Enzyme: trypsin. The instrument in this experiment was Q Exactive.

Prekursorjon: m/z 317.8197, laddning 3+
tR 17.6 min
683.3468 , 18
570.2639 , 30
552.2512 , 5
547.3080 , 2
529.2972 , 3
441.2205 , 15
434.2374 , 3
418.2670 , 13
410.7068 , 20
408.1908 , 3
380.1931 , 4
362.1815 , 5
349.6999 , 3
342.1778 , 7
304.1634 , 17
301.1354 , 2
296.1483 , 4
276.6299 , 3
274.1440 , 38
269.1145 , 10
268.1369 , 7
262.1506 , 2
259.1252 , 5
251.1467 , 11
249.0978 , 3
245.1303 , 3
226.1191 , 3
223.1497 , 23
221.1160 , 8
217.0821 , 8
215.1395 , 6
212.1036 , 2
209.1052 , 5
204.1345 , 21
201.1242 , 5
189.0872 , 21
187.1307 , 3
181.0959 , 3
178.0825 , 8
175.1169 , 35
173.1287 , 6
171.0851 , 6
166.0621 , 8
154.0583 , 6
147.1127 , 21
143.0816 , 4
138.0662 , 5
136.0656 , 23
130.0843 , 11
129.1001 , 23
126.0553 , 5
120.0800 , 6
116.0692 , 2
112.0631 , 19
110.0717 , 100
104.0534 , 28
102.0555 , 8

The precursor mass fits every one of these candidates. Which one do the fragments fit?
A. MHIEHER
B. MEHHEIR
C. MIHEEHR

Answer A: MHIEHER. b and y ions matched: 8 for A, 2 for B and 6 for C.

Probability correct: 0.99
Matched peaks: 110.07 (Imm-H), 175.12 (y1), 570.26 (y4), 104.05 (Imm-M), 410.71 (y6(2+)), 683.35 (y5), 304.16 (y2), 441.22 (y3), 102.06 (Imm-E), 221.12 (y3(2+)), 342.18 (y5(2+)), 552.25 (y4-H2O), 362.18 (int HIE-H2O), 380.19 (int HIE), 276.63 (y4-H2O(2+))